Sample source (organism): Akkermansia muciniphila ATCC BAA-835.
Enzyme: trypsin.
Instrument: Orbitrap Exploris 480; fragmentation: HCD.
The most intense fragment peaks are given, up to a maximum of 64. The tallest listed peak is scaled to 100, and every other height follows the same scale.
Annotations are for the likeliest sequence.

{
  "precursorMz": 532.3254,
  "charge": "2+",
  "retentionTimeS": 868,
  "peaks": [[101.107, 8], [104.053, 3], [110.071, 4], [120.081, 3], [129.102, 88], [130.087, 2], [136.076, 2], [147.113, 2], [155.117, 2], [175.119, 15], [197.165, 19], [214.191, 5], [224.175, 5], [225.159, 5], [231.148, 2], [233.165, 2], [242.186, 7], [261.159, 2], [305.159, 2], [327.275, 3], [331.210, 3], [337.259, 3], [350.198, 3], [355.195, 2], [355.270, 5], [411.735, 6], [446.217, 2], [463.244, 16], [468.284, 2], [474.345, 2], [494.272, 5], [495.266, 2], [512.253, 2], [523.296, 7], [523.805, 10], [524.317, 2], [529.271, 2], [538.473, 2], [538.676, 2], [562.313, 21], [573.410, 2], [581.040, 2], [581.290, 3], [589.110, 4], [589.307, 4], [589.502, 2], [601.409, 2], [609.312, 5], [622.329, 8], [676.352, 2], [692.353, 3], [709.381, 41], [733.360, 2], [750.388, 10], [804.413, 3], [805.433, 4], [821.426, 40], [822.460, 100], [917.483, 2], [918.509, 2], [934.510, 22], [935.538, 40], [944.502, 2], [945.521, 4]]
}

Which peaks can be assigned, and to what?
175.119	y1
463.244	y4
562.313	y5
709.381	y6
355.195	y6^2+
822.460	y7
411.735	y7^2+
242.186	b2
355.270	b3
601.409	b5
446.217	y4-NH3
692.353	y6-NH3
805.433	y7-NH3
224.175	b2-H2O
225.159	b2-NH3
337.259	b3-H2O
101.107	a1
214.191	a2
327.275	a3
573.410	a5
233.165	int(LF-CO)
261.159	int(LF)
120.081	immonium F

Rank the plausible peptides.
1. KILFVGCKR: very high, 99%

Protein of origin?
Small ribosomal subunit protein uS2 (rpsB, B2UPX6), residues 66 to 74.

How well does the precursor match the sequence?
The m/z should be 532.3259 in theory, so the error is -0.9 ppm.

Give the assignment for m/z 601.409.
m/z 601.409 = b5; the first 5 residues (KILFV), charge 1+.